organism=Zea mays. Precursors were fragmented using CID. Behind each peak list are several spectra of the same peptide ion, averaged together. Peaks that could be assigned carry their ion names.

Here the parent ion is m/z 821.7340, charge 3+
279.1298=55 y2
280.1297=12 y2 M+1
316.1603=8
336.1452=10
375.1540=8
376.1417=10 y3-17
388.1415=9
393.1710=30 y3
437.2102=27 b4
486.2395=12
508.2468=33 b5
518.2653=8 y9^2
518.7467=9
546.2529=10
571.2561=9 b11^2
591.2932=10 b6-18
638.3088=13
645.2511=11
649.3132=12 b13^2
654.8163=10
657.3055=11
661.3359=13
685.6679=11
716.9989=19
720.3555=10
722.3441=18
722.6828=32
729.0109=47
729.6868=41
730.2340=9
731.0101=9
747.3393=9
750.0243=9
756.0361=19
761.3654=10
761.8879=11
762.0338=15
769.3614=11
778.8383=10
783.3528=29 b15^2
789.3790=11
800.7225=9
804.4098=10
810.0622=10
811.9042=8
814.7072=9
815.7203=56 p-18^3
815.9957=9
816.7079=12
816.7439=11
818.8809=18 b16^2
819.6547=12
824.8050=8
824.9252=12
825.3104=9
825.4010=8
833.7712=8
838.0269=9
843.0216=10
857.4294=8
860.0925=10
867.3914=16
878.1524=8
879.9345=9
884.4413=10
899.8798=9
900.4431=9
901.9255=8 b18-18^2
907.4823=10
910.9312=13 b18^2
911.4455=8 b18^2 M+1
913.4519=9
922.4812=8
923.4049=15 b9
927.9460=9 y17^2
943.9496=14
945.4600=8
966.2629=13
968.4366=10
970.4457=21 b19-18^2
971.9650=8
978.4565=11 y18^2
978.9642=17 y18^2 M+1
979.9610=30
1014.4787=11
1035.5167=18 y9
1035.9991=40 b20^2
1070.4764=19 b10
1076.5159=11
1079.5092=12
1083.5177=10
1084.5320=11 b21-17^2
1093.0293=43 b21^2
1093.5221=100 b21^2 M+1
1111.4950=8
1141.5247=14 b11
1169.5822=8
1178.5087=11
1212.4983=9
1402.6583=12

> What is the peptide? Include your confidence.
1) EAVHATEQGFAVGMHAALHINPY: high, 99%

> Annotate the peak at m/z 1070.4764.
For m/z 1070.4764, the assignment is b10: the first 10 residues (EAVHATEQGF), charge 1+.

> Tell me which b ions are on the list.
b4, b5, b9, b10, b11, b13, b15, b16, b18, b20 and b21.